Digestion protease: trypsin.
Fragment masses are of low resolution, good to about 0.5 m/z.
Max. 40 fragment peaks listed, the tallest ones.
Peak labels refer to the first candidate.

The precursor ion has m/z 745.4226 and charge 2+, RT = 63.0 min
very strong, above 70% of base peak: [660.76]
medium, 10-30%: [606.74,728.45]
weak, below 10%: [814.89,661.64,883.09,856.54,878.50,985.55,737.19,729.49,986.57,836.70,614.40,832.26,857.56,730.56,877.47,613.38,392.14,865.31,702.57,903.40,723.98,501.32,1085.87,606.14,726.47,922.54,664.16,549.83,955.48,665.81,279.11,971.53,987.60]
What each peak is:
y4+: 501.32
y5+ +I: 614.40
y6+ +N: 728.45
y7+ +K: 856.54
y8+ +E: 985.55
y10++ +LL: 606.74
b2+ +YD: 279.11
b3+ +L: 392.14
b8-H2O+: 971.53
y6+ 13C: 729.49
y7+ 13C: 857.56
y8+ 13C: 986.57
Top hit: YDLLEKNINIVR (good)
Modifications: none | Calculated monoisotopic mass: 1488.8300 Da | Cleavages seen: 7 of 11 | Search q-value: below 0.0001